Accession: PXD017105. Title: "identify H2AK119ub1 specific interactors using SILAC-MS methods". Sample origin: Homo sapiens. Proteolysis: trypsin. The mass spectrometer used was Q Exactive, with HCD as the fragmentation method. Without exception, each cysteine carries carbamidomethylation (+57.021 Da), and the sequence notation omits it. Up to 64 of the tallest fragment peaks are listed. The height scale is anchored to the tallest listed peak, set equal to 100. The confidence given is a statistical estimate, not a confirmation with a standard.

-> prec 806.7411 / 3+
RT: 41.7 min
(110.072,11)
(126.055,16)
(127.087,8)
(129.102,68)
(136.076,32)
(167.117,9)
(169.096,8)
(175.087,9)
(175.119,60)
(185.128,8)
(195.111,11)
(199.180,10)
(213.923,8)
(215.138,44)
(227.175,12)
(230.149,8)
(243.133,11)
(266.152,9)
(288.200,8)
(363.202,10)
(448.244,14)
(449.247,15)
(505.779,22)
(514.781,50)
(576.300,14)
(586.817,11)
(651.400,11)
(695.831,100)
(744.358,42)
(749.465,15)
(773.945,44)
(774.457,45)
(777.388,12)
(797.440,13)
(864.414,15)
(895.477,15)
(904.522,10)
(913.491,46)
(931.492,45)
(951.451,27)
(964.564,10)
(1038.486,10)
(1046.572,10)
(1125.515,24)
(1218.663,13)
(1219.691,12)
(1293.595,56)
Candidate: ELLTHHLSPPPASSSSECSLIR
Confidence: secure
Mods: only the fixed ones
Formula: C103H168N30O35S
Matched intensity: 62%
Backbone bonds with an ion: 11 of 21
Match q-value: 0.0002
Protein match: General transcription factor IIH subunit 2-like protein (GTF2H2C, Q6P1K8)
Position in protein: 230-251
Precursor neutral mass: 2417.201 Da
Order not shown by the fragments: E1-L2, L3-S8, P11-A12, E17-L20
Labelled peaks:
  110.072 imm H
  167.117 int PP-CO
  169.096 int PA
  175.119 y1+
  195.111 int PP
  199.180 int LL-CO
  215.138 a2+
  227.175 int LL
  243.133 b2+
  288.200 y2+
  363.202 int PPPA
  505.779 b9-H2O++
  514.781 b9++
  576.300 b5-H2O+
  695.831 y13++
  744.358 y14++
  777.388 y6+
  864.414 y7+
  913.491 b8-H2O+
  931.492 b8+
  951.451 y8+
  1038.486 y9+
  1125.515 y10+
  1293.595 y12+